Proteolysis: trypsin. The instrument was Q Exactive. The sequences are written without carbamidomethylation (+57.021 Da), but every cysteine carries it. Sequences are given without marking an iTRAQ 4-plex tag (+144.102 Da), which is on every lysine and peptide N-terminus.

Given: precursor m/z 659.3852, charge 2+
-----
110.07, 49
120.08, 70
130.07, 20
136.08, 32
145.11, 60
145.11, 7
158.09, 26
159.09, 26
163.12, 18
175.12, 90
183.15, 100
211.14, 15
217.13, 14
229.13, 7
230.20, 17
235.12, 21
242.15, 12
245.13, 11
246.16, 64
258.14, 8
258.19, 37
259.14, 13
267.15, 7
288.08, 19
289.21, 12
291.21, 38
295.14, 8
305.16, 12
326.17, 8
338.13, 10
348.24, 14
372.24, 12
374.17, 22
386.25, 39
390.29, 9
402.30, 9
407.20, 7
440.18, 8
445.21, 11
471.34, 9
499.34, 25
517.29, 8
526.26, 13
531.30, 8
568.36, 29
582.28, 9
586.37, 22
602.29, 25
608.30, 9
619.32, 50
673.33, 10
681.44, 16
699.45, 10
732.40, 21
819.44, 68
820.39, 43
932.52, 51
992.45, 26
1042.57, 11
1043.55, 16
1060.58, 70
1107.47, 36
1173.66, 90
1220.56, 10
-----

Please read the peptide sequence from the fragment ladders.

Since the precursor at m/z 659.3852 has charge 2+, its neutral mass is 1316.756 Da.

y fragments, read from the C-terminus, starting with one water and one proton (19.018):
y1 175.12: +156.10 = R
y2 246.16: +71.04 = A
y? 619.32: +373.16 = an unread stretch
y? 732.40: +113.08 = L/I
y? 819.44: +87.04 = S
y? 932.52: +113.08 = L/I
y? 1060.58: +128.06 = Q
Gap between the last y ion and the whole peptide (MH+): 257.18 = L/I with the terminal +144.10

b ladder, read from the N-terminal end, beginning with a proton (1.007):
b1 258.19: +257.18 = L/I with the terminal +144.10
b2 386.25: +128.06 = Q
b3 499.34: +113.09 = L/I
b4 586.37: +87.03 = S
b5 699.45: +113.08 = L/I

Sequence with mass gaps: LQLSL(373.16 Da)AR. L stands for leucine or isoleucine, which have the same mass.

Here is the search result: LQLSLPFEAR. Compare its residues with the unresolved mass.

PFE weighs 373.164, for the gap of 373.16.
Its calculated mass is 1316.757 Da, and the precursor gives 1316.756.

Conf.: 0.99
Peak labels: immonium F 120.08 | cleaved tag 145.11 | y1-17 158.09 | y1 175.12 | int(LP-28) 183.15 | int(LP) 211.14 | int(PF-28) 217.13 | y2-17 229.13 | a1 230.20 | int(QL) 242.15 | int(PF) 245.13 | y2 246.16 | b1 258.19 | int(PFE) 374.17 | b2 386.25 | int(PFEA) 445.21 | a3 471.34 | b3 499.34 | b4-18 568.36 | b4 586.37 | y5-17 602.29 | y5 619.32 | b5-18 681.44 | b5 699.45 | y6 732.40 | y7 819.44 | y8 932.52 | y9-18 1042.57 | y9-17 1043.55 | y9 1060.58